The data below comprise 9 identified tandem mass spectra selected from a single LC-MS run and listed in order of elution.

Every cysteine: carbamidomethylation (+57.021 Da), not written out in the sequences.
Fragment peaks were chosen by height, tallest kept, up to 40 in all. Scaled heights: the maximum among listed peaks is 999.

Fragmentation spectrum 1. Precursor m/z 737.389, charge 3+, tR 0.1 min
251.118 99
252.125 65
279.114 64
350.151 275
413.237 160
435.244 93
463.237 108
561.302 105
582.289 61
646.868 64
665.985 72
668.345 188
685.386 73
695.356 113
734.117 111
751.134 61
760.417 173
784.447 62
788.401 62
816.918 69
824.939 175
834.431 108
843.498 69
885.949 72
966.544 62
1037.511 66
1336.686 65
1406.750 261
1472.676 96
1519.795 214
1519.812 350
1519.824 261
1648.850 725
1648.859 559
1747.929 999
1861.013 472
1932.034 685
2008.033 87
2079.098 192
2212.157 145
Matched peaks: 1747.929 y15 | 1648.850 y14 | 1932.034 y17 | 1861.013 y16 | 1519.812 y13 | 350.151 b3 | 1406.750 y12 | 2079.098 y18 | 668.345 y11^2 | 824.939 y14^2 | 760.417 y13^2 | 413.237 int AIVE | 695.356 y12-NH3^2 | 463.237 b4 | 251.118 a2 | 435.244 a4 | 1037.511 y8 | 1336.686 b12 | 279.114 b2 | 966.544 y17^2
Top candidate: MFAIVEIAGLQYKVEQDQK
P(correct): 99%
Chemical formula: C100H160N24O30S
Intensity explained: 69%
Backbone bonds with an ion: 10 of 18
Taxon: Chryseobacterium nematophagum
Observed mass: 2209.145 Da

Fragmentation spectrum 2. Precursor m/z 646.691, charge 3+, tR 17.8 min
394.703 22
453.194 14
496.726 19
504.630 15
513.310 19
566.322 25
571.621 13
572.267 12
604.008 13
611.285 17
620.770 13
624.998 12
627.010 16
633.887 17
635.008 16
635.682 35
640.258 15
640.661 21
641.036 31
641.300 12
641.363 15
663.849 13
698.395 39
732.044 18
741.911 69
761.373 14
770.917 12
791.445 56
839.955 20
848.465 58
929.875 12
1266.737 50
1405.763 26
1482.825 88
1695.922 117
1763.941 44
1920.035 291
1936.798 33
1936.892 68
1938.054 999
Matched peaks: 1938.054 prec | 1695.922 y14 | 1482.825 y12 | 741.911 y12^2 | 848.465 y14^2 | 791.445 y13^2 | 1266.737 y10 | 1763.941 b15 | 698.395 y11^2 | 839.955 y14-NH3^2
Top candidate: ELNVSEAKPREEKPRR
P(correct): 90%
Chemical formula: C81H140N28O27
Intensity explained: 64%
Backbone bonds with an ion: 6 of 15
Taxon: Chryseobacterium nematophagum
Observed mass: 1937.051 Da

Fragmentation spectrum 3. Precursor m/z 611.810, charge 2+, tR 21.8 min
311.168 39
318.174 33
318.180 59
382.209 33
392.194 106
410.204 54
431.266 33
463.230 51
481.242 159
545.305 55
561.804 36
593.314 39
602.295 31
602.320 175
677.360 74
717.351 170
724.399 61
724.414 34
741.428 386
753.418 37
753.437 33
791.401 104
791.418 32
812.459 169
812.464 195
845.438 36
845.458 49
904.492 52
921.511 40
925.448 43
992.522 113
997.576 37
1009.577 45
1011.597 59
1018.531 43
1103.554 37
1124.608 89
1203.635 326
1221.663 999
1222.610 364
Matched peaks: 1222.610 prec | 717.351 y6 | 992.522 y8 | 1103.554 y9-H2O | 845.438 y7 | 602.295 b5-H2O
Top candidate: TEFKNDAELR
P(correct): 90%
Chemical formula: C52H83N15O19
Intensity explained: 17%
Backbone bonds with an ion: 3 of 9
Taxon: Chryseobacterium nematophagum
Observed mass: 1221.605 Da

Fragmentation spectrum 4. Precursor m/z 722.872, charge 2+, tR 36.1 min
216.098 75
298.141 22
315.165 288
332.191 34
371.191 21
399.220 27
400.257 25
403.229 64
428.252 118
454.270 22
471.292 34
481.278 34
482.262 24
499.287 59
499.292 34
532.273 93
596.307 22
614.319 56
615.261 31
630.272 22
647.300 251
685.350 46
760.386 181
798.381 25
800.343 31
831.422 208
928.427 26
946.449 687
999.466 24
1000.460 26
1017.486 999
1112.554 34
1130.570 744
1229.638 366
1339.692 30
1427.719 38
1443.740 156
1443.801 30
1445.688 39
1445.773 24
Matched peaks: 1017.486 y10 | 1130.570 y11 | 946.449 y9 | 1229.638 y12 | 315.165 b3 | 647.300 y6 | 831.422 y8 | 760.386 y7 | 428.252 b4 | 532.273 y5 | 216.098 b2 | 403.229 y4 | 499.287 b5 | 614.319 b6 | 685.350 b7 | 332.191 y3 | 1112.554 y11-H2O | 471.292 a5 | 481.278 b5-H2O | 1339.692 y13-H2O | 1000.460 y10-NH3 | 400.257 a4 | 482.262 b5-NH3 | 999.466 y10-H2O | 596.307 b6-H2O | 298.141 b3-NH3 | 630.272 y6-NH3 | 371.191 int LADA
Top candidate: SQVLADALDEANAK
P(correct): 99%
Chemical formula: C60H101N17O24
Intensity explained: 91%
Backbone bonds with an ion: 10 of 13
Observed mass: 1443.729 Da

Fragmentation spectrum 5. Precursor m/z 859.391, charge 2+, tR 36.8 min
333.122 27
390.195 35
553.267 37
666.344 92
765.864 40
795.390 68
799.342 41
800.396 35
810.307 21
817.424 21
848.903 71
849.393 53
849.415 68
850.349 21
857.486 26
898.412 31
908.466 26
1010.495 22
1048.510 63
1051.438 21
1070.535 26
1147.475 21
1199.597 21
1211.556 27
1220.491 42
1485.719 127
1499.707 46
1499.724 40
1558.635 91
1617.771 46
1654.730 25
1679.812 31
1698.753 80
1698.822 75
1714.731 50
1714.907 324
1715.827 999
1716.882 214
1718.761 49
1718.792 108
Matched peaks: 666.344 y5 | 795.390 y6 | 1499.707 y12 | 553.267 y4 | 390.195 y3 | 333.122 b3 | 908.466 y7 | 810.307 b7 | 1199.597 y9
Top candidate: M(+15.99)ANADQYIELYNEK
P(correct): 90%
Chemical formula: C74H112N18O27S
Intensity explained: 11%
Backbone bonds with an ion: 8 of 13
Taxon: Chryseobacterium nematophagum
Observed mass: 1716.767 Da

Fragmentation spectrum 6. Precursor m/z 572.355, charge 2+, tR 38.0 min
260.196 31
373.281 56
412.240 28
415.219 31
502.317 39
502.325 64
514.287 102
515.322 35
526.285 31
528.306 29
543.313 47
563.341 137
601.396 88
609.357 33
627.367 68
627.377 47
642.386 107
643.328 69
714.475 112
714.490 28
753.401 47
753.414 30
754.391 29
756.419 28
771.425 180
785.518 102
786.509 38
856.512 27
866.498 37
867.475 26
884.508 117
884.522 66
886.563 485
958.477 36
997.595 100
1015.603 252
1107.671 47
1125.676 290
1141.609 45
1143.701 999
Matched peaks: 1143.701 prec | 1015.603 y9 | 771.425 b7 | 563.341 prec-H2O^2 | 884.508 b8 | 714.475 y6 | 997.595 b9 | 601.396 y5 | 373.281 y3 | 543.313 b5 | 866.498 b8-H2O | 515.322 a5 | 415.219 int VDSL | 526.285 b5-NH3 | 260.196 y2 | 753.414 b7-H2O | 754.391 b7-NH3 | 856.512 a8 | 867.475 b8-NH3
Top candidate: KVDSLLDLIK
P(correct): 99%
Chemical formula: C52H94N12O16
Intensity explained: 57%
Backbone bonds with an ion: 6 of 9
Taxon: Chryseobacterium nematophagum
Observed mass: 1142.695 Da

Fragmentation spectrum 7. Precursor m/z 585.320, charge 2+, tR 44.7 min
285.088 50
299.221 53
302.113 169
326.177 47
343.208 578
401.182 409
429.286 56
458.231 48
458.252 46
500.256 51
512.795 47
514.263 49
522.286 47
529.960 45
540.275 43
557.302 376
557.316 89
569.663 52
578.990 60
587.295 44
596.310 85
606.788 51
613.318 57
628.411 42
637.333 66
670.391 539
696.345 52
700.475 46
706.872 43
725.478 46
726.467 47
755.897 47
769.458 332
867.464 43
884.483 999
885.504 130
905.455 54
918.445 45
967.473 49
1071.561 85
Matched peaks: 884.483 y8 | 343.208 y3 | 670.391 y6 | 401.182 b3 | 557.302 y5 | 769.458 y7 | 302.113 int WD | 500.256 b4 | 514.263 int WDVL | 458.231 y4 | 326.177 y3-NH3 | 867.464 y8-NH3 | 540.275 y5-NH3
Top candidate: VWDVLVDPAR
P(correct): 99%
Chemical formula: C54H84N14O15
Intensity explained: 71%
Backbone bonds with an ion: 6 of 9
Taxon: Chryseobacterium nematophagum
Observed mass: 1168.625 Da

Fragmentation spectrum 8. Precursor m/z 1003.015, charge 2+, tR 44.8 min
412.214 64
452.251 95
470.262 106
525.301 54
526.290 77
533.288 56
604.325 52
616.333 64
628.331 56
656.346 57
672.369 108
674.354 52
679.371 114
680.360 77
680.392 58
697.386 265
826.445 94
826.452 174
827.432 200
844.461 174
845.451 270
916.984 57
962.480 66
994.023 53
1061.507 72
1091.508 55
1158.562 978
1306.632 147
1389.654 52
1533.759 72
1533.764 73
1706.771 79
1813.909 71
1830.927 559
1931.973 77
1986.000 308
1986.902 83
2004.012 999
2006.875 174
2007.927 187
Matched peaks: 962.480 y10 | 412.214 b4-H2O | 616.333 b6 | 533.288 y5 | 1091.508 y11 | 1389.654 y14 | 604.325 y6
Top candidate: TNLTVSGQLEGETAAMGLGR
P(correct): 90%
Chemical formula: C82H141N25O31S
Intensity explained: 6%
Backbone bonds with an ion: 5 of 19
Taxon: Chryseobacterium nematophagum
Observed mass: 2004.015 Da

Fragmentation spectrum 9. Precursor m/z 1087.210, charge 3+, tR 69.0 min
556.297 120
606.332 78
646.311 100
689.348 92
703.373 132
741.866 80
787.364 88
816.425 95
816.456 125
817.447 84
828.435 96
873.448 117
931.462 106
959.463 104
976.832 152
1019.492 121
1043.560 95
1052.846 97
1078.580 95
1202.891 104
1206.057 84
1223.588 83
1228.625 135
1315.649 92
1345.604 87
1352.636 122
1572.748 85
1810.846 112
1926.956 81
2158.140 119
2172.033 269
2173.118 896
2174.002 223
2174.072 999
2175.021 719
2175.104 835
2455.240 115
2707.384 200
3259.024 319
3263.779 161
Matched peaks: 703.373 b6 | 816.456 b7 | 1352.636 y26^2 | 556.297 b5 | 873.448 y9 | 646.311 y6 | 816.425 y8 | 1043.560 y11 | 1572.748 b14
Top candidate: EALELFINDPETEAVVM(+15.99)IGEIGGGLEAEAAR
P(correct): 90%
Chemical formula: C141H227N35O51S
Intensity explained: 13%
Backbone bonds with an ion: 8 of 30
Taxon: Chryseobacterium nematophagum
Observed mass: 3258.608 Da

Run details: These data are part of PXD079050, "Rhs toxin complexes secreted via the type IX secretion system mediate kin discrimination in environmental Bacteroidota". The origin of the sample is Chryseobacterium nematophagum. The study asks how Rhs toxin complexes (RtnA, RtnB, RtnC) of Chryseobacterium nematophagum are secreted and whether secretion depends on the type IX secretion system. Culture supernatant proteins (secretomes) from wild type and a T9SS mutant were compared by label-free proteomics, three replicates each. Sample details: material: culture supernatant (secreted proteins); time: overnight culture; extract: TCA precipitation. Peptides were generated by digestion with trypsin. These spectra were measured on timsTOF HT.